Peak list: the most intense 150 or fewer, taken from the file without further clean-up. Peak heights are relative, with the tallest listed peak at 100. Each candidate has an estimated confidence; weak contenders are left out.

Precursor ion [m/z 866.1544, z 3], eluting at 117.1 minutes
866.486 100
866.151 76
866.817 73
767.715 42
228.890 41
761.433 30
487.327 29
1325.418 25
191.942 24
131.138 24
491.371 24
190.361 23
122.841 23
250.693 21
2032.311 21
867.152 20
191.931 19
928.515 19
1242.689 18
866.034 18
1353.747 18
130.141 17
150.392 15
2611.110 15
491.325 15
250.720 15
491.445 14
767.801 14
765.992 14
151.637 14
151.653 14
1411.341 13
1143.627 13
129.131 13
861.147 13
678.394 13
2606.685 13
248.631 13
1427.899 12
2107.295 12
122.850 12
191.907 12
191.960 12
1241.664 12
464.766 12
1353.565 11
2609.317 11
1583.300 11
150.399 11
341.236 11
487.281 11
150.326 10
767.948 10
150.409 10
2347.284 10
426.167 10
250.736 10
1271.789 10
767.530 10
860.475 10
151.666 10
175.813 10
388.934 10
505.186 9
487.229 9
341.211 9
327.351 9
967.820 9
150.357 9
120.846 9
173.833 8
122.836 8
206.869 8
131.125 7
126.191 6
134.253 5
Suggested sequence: (tmt)-LIDDLEANQIVGPSEGSK(tmt)PR (0.60)
Measured neutral mass: 2595.441 Da
Peak assignments:
866.486,precursor+++ M+1
866.151,precursor+++
866.817,precursor+++ M+2
131.138,reporter
867.152,precursor+++ M+3
928.515,b(6)
1242.689,y(10)
130.141,reporter
1143.627,y(9)
129.131,reporter
678.394,y(11)++
1241.664,b(9)
860.475,precursor-NH3+++

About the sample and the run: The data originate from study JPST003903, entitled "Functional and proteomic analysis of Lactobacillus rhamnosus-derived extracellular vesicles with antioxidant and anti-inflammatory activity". The sample derives from Lacticaseibacillus rhamnosus. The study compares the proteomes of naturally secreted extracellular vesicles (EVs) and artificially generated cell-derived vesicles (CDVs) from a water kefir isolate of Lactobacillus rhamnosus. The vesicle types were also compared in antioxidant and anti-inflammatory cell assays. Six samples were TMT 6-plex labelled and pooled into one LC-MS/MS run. Recorded for this sample: strain: BS-Pro-8 (KCTC 15876BP); material: bacterial vesicles (extracellular vesicles and cell-derived vesicles, pooled); method: TMT 6-plex, nano-LC C18, Orbitrap Exploris 480; tmt channels: extracellular vesicles and cell-derived vesicles. For digestion, trypsin was used. Dissociation method: HCD.